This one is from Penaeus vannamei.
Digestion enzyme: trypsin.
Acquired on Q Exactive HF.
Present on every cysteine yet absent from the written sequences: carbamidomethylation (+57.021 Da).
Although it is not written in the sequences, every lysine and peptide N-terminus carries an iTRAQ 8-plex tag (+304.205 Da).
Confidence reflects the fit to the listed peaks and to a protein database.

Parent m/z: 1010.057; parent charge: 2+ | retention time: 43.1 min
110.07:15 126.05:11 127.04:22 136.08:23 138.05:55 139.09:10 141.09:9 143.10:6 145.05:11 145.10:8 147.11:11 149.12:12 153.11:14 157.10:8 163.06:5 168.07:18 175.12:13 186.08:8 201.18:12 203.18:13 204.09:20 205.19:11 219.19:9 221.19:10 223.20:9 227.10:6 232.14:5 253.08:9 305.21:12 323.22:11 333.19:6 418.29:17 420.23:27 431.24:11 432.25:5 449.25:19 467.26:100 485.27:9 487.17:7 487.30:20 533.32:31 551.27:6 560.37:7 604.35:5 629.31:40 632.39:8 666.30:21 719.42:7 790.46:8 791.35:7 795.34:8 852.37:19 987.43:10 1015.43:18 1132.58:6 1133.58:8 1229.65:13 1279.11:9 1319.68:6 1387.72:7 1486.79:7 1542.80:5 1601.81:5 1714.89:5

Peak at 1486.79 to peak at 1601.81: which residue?
Peak-to-peak difference 115.02; matches aspartate (D), residue mass 115.03.

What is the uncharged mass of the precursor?
With 1.00728 as the proton mass, (m/z − 1.00728) × 2 = 2018.099 Da.

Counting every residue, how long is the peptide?
The peptide is 17 residues long.

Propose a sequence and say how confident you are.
{"LDVSAPTTSLAGDALQR": "99%"}

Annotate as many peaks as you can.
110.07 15 ?
126.05 11 ?
127.04 22 ?
136.08 23 ?
138.05 55 ?
139.09 10 ?
141.09 9 ?
143.10 6 ?
145.05 11 ?
145.10 8 ?
147.11 11 ?
149.12 12 ?
153.11 14 ?
157.10 8 ?
163.06 5 ?
168.07 18 ?
175.12 13 y1
186.08 8 ?
201.18 12 ?
203.18 13 ?
204.09 20 ?
205.19 11 ?
219.19 9 ?
221.19 10 ?
223.20 9 ?
227.10 6 ?
232.14 5 ?
253.08 9 ?
305.21 12 ?
323.22 11 ?
333.19 6 ?
418.29 17 b1
420.23 27 ?
431.24 11 ?
432.25 5 ?
449.25 19 ?
467.26 100 ?
485.27 9 ?
487.17 7 ?
487.30 20 y4
533.32 31 b2
551.27 6 ?
560.37 7 ?
604.35 5 ?
629.31 40 ?
632.39 8 b3
666.30 21 ?
719.42 7 b4
790.46 8 b5
791.35 7 ?
795.34 8 ?
852.37 19 ?
987.43 10 ?
1015.43 18 ?
1132.58 6 y11
1133.58 8 ?
1229.65 13 y12
1279.11 9 ?
1319.68 6 ?
1387.72 7 y14
1486.79 7 y15
1542.80 5 ?
1601.81 5 y16
1714.89 5 ?

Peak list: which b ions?
b1, b2, b3, b4 and b5.

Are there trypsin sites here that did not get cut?
No, none.